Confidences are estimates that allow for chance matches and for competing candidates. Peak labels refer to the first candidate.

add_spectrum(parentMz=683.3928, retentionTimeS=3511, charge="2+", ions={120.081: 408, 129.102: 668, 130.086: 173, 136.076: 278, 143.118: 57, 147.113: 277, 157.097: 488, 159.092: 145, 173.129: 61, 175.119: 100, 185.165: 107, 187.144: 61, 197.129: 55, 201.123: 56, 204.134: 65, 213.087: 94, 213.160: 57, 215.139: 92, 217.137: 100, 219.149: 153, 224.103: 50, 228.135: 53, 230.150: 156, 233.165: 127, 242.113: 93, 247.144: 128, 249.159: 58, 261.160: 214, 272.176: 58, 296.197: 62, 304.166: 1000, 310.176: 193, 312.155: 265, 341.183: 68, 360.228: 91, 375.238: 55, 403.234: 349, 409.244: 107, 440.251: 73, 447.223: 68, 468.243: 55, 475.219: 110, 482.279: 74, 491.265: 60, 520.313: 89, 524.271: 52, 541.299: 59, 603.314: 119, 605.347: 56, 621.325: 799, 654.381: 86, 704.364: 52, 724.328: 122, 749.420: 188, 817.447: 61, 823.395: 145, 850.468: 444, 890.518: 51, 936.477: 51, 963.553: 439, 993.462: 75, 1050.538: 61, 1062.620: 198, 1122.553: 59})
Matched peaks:
m/z 147.113: y1
m/z 310.176: y2
m/z 409.244: y3
m/z 524.271: y4
m/z 621.325: y5
m/z 749.420: y6
m/z 850.468: y7
m/z 963.553: y8
m/z 482.279: y8(2+)
m/z 1062.620: y9
m/z 605.347: y10(2+)
m/z 157.097: b1
m/z 304.166: b2
m/z 403.234: b3
m/z 130.086: y1-NH3
m/z 603.314: y5-H2O
m/z 129.102: a1
m/z 375.238: a3
m/z 185.165: internal-VI-CO
m/z 187.144: internal-IT-CO
m/z 197.129: internal-IT-H2O
m/z 213.087: internal-PD
m/z 213.160: internal-VI
m/z 215.139: internal-IT
m/z 219.149: internal-FV-CO
m/z 230.150: internal-TK
m/z 247.144: internal-FV
m/z 312.155: internal-PDV
m/z 341.183: internal-KPD
m/z 360.228: internal-FVI
m/z 440.251: internal-KPDV
m/z 475.219: internal-PDVY
m/z 120.081: imm. F
m/z 136.076: imm. Y
Candidate: (carb)-LFVITKPDVYK
How sure: 0.99
Other candidates: nothing close
Modifications: carbamylation on the N-terminus
Chemical formula: C66H104N14O17
Calculated monoisotopic mass: 1364.7704 Da
Mass error: +0.5 ppm
Share of listed intensity explained: 77%
Neutral mass: 1364.771 Da

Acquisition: The sample was taken from Homo sapiens. Sample conditions: clinical group: histologically normal; time: adult; material: monocytes; extract: basic reversed-phase peptide fractionation; method: basic reversed-phase fractionation, LTQ Orbitrap Elite; fraction: 05. Precursor fragmentation: HCD.